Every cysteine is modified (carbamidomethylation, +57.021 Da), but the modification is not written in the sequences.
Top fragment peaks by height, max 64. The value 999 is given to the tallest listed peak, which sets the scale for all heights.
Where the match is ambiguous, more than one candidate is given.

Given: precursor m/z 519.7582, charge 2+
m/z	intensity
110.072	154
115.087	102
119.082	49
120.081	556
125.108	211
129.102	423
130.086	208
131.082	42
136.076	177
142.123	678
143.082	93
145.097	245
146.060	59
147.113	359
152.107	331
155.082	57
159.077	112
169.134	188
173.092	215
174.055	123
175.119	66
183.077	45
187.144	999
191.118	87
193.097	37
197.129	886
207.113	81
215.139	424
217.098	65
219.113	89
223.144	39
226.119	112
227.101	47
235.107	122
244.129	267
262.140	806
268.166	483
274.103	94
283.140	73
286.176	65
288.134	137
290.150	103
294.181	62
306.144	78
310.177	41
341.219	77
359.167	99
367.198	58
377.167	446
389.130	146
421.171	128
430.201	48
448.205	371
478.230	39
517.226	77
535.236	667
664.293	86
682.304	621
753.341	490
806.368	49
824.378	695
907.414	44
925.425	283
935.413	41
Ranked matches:
#1 LTAAFSADDK - 99%
Calculated mass: 1037.5029 Da | Bond coverage: 9 of 9 | Neutral mass: 1037.502 Da | Residues whose order the peaks leave open: none
Peak labels: 187.14: a(2), 197.13: b(2)-H2O, 262.14: y(2), 824.38: y(8), 535.24: y(5), 682.30: y(6), 120.08: imm. F, 753.34: y(7), 268.17: b(3)-H2O, 377.17: y(3), 215.14: b(2), 129.10: y(1)-H2O, 448.21: y(4), 147.11: y(1), 925.43: y(9), 244.13: y(2)-H2O, 145.10: int TA-CO, 173.09: int TA, 130.09: y(1)-NH3, 389.13: int SADD, 288.13: int AFS-H2O, 421.17: int FSAD, 235.11: int FS, 159.08: int SA, 290.15: int AAF, 115.09: int AA-CO, 274.10: int SAD, 143.08: int AA, 219.11: int AF, 191.12: int AF-CO, 664.29: y(6)-H2O, 207.11: int FS-CO, 306.14: int AFS, 517.23: y(5)-H2O, 286.18: b(3), 217.10: int FS-H2O, 155.08: int TA-H2O, 806.37: y(8)-H2O, 907.41: y(9)-H2O, 131.08: int SA-CO

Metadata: Species listed for the study: Spodoptera frugiperda and Trichoplusia ni. The sample: strain: Sf21; material: cells; extract: tryptic peptides, high pH reversed-phase prefractionated; method: MaxQuant Andromeda peak list, HCD FTMS. Digestion protease: trypsin. Note that fragments of known charge are reported as if singly charged.